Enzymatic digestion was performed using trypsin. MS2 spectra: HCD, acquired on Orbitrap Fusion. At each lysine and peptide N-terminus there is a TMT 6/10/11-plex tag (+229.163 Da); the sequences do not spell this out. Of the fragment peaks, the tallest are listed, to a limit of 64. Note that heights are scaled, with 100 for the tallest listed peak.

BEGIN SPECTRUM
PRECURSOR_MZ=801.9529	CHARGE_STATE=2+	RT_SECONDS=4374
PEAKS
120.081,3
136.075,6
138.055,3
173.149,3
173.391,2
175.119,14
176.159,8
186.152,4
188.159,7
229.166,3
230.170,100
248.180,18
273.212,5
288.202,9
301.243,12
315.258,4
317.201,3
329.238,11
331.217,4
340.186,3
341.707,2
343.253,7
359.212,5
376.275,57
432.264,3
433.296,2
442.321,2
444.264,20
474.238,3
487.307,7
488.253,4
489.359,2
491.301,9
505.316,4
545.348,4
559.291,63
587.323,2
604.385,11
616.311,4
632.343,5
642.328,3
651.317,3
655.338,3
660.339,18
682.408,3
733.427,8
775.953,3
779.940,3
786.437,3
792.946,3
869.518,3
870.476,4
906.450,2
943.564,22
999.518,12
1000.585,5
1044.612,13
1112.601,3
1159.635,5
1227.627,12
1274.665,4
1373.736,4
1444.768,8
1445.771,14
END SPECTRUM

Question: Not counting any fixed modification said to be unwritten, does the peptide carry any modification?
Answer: No, nothing to report.

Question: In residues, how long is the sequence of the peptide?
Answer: Its length is 10 residues.

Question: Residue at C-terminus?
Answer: K, that is, lysine.

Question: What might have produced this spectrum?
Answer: VDDTPLELDK (prob. 99%)

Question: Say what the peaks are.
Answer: 230.170 [cleaved tag], 301.243 [a1], 329.238 [b1], 340.186 [internal-PLE], 376.275 [y1], 444.264 [b2], 491.301 [y2], 559.291 [b3], 604.385 [y3], 632.343 [a4], 642.328 [b4-H2O], 660.339 [b4], 733.427 [y4], 792.946 [precursor-H2O 2+], 870.476 [b6], 943.564 [y6], 999.518 [b7], 1044.612 [y7], 1112.601 [b8], 1159.635 [y8], 1227.627 [b9], 1274.665 [y9]

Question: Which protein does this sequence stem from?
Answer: Transcriptional adapter 1-1 (Ada1-1, Q8IP99), residues 234 to 243; the same sequence is also encoded elsewhere (other genes: 2).

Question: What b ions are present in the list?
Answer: b1, b2, b3, b4, b6, b7, b8 and b9.